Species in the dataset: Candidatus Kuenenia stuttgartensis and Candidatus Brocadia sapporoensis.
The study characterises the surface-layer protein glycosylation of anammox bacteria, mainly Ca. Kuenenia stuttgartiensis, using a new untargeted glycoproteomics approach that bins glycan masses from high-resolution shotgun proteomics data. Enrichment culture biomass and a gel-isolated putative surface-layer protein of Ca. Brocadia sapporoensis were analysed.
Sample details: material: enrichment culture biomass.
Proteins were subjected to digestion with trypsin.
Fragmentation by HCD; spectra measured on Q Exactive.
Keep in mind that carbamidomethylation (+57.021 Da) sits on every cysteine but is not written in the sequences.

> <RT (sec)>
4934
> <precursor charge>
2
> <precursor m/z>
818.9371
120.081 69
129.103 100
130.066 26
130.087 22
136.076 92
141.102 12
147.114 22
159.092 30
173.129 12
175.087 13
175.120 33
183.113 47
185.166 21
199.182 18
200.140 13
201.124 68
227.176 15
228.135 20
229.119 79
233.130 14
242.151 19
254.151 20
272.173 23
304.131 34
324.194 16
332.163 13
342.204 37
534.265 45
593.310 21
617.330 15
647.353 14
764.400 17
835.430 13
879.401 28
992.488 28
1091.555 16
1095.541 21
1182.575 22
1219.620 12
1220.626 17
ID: EVLISPYAFGAVNEK, probability 0.99
Modified residues: none
Formula: C76H117N17O23
Mass error: +5.4 ppm
Share of listed intensity explained: 57%
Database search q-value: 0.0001
Source protein: PRC-barrel domain protein (KsCSTR_04220, Q1PXQ6)
Neutral mass: 1635.860 Da
Stretches of unproven order: E1-V2, P6-Y7, G10-E14
Annotation:
| m/z | ion |
|---|---|
| 120.081 | imm(F) |
| 129.103 | y1-18 |
| 130.087 | y1-17 |
| 136.076 | imm(Y) |
| 147.114 | y1 |
| 199.182 | internal-LI-28 |
| 201.124 | a2 |
| 227.176 | internal-LI |
| 228.135 | internal-GAV |
| 229.119 | b2 |
| 324.194 | b3-18 |
| 332.163 | internal-PYA |
| 342.204 | b3 |
| 617.330 | y6 |
| 764.400 | y7 |
| 835.430 | y8 |
| 1095.541 | y10 |
| 1182.575 | y11 |